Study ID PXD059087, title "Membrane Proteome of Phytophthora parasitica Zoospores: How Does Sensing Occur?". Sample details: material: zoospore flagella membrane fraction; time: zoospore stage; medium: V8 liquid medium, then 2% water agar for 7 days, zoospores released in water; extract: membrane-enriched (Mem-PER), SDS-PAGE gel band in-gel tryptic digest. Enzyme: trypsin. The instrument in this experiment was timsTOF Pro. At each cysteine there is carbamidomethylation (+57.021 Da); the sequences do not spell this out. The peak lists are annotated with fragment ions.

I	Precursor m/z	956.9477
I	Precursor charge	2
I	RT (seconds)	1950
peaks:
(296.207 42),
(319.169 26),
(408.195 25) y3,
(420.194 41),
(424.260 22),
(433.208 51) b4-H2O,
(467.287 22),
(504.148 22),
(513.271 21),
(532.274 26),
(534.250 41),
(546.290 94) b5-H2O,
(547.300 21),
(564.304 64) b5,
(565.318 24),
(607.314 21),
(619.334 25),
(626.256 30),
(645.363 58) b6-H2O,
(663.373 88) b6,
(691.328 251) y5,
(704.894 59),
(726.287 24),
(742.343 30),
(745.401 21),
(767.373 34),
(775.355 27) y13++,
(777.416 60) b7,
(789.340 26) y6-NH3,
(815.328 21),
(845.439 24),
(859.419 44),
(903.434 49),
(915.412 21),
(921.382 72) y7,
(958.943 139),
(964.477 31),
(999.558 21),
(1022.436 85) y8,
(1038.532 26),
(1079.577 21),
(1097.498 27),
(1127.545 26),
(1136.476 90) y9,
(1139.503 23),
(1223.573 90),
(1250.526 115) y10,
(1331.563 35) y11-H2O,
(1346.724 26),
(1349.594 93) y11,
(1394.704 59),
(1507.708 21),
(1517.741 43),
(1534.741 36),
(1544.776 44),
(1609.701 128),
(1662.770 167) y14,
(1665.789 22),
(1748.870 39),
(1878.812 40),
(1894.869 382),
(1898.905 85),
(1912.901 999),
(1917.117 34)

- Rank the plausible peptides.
  SYLSIVNNTDDPWTCK (99%)